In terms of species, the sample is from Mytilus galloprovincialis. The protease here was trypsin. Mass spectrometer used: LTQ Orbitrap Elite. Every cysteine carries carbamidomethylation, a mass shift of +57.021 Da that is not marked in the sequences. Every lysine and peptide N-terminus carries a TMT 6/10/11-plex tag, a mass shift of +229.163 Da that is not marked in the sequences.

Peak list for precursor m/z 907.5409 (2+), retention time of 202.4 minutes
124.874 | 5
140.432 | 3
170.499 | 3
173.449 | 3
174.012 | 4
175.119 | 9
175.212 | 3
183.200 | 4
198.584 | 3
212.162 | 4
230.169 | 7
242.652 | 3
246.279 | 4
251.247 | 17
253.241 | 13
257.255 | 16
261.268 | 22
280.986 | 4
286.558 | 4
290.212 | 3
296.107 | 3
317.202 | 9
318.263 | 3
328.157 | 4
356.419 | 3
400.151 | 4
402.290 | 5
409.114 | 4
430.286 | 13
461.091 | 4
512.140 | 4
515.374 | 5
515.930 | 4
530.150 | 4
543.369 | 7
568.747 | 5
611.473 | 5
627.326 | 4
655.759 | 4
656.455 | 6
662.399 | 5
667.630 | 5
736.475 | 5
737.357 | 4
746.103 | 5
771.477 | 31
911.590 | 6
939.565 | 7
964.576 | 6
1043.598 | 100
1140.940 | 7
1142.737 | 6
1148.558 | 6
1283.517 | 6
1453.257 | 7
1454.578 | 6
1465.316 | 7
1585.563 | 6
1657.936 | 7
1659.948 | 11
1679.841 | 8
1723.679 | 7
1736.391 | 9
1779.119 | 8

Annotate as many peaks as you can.
ion	m/z
y1 +R	175.119
y5	662.399
y9	1043.598
b1 +S	317.202
b2 +L	430.286
b3 +L	543.369
b4 +L	656.455
b5 +D	771.477
b7 +PA	939.565
a2	402.290
a3	515.374
intact tag	230.169

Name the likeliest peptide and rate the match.
SLLLDPAVNLVFQR
Assignment confidence: almost certain

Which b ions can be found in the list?
b1, b2, b3, b4, b5 and b7.